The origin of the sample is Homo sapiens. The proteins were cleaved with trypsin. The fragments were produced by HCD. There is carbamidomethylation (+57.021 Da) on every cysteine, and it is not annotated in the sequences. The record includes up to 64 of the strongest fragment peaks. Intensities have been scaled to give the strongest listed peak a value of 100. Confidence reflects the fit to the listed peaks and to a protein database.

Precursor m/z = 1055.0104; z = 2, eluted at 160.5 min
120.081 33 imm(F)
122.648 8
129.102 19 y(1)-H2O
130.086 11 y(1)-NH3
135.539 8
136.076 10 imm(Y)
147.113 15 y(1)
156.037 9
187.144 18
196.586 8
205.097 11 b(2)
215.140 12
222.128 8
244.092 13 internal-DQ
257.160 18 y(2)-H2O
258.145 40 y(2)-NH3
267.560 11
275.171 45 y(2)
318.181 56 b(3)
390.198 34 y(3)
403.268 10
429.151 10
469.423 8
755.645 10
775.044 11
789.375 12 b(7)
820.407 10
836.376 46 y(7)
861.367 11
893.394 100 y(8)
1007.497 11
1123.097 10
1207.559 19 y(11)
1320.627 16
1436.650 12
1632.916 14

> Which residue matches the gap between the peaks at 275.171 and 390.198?
The gap amounts to 115.027; the matching residue is asparagine (N) with deamidation at residue mass 115.027.

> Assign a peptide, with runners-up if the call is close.
FGLLDQDLSNIGPAYDN(deam)QK
Match confidence: confident, 99%